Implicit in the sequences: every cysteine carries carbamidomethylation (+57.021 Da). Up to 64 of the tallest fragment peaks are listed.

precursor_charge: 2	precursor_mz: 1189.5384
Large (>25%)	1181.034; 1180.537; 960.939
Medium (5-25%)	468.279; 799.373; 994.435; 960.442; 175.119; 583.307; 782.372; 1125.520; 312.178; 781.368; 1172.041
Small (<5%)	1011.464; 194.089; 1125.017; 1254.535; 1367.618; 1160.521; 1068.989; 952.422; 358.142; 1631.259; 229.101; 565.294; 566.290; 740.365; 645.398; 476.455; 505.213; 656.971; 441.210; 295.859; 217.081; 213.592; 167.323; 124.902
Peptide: ELSEPMEFQYLPDTDDRHR
ID confidence: near certain
Modifications: none
Formula: C102H152N28O36S
Calculated monoisotopic mass: 2377.0645 Da
Mass error: -0.9 ppm
Explained intensity: 82%
Bond coverage: 9 of 18
Protein: Transcription factor p65 (RELA, Q04206)
Protein positions: 279-297
Protein's organism: Homo sapiens
Precursor neutral mass: 2377.062 Da
Ions assigned: y1+ at 175.119 | y2+ at 312.178 | y3+ at 468.279 | y4+ at 583.307 | y6+ at 799.373 | y8+ at 1011.464 | y15++ at 960.442 | y18++ at 1125.017 | b10+ at 1254.535 | b11+ at 1367.618 | y4-H2O+ at 565.294 | y6-H2O+ at 781.368 | y8-NH3+ at 994.435 | p-H2O++ at 1180.537 | p-NH3++ at 1181.034 | int(SE) at 217.081 | int(PM) at 229.101 | int(EPM) at 358.142 | int(PMEF) at 505.213 | y15++ 13C at 960.939

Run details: Sample origin: Homo sapiens. Protein digestion was performed with trypsin. Fragmentation = HCD.